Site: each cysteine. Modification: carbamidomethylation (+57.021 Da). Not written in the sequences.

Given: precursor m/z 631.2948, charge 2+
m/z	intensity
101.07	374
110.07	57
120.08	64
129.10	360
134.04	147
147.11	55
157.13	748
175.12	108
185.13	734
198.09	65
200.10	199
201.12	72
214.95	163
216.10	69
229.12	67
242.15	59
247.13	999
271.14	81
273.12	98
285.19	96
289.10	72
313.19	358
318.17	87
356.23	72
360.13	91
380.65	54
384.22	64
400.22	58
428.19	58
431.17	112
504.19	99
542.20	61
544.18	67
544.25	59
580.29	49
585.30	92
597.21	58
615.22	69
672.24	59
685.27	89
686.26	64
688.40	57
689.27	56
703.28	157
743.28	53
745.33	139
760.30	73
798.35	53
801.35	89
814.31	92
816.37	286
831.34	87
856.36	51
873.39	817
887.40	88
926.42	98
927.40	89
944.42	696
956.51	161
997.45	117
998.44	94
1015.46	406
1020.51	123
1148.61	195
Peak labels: y1 +D 134.04 | y2 +L 247.13 | y3 +A 318.17 | b2 +AL 185.13 | b3 +Q 313.19 | b4 +S 400.22 | b6 +GQ 585.30 | b7 +C 745.33 | b8 +A 816.37 | b9 +G 873.39 | b10 +A 944.42 | b11 +A 1015.46 | y2-H2O 229.12 | b8-H2O 798.35 | b9-NH3 856.36 | b10-H2O 926.42 | b10-NH3 927.40 | b11-H2O 997.45 | b11-NH3 998.44 | a2 157.13 | a3 285.19 | int. QS-H2O 198.09 | int. AGA 200.10 | int. QS 216.10 | int. LQ 242.15 | int. AGAA 271.14 | int. QSG 273.12 | int. QC 289.10 | int. QCA 360.13 | immonium Q 101.07
First choice: ALQSGQCAGAALD (99%)
Cleavages seen: 10 of 12
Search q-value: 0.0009
Termini: one end was not made by the enzyme

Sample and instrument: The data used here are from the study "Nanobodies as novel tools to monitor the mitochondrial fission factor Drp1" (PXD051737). This one is from Homo sapiens. The peptides result from digestion with trypsin. Analysis was carried out on Q Exactive HF. These are deconvoluted peaks, so an ion of higher charge, the precursor included, can appear at its 1+ m/z.